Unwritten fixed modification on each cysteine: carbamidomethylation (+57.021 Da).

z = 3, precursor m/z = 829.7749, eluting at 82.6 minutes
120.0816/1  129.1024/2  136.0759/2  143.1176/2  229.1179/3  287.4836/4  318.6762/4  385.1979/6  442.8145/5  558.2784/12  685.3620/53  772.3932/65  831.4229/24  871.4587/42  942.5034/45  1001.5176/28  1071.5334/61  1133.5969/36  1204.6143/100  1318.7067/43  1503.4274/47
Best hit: KVDLYENGTIAIVEAVSPELGNR
Assignment confidence: good
Theoretical neutral mass: 2486.3017 Da | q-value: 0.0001 | Protein match: AAA+ ATPase domain-containing protein (CHLRE_17g720050v5, A8J6C7) | Residues: 97-119 | Protein's organism: Chlamydomonas reinhardtii | Precursor neutral mass: 2486.303 Da | Order not fixed by the main ion series: K1-I10, I12-V13, P18-R23
Peak annotations: b11 = 1204.6143; y7 = 772.3932; y10 = 1071.5334; y6 = 685.3620; y9 = 942.5034; y8 = 871.4587; b10 = 1133.5969; internal-DL = 229.1179; immonium Y = 136.0759

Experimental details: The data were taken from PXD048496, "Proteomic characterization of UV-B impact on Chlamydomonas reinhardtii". Origin (species): Chlamydomonas reinhardtii. Protease: trypsin. The peptides were measured on Q Exactive HF.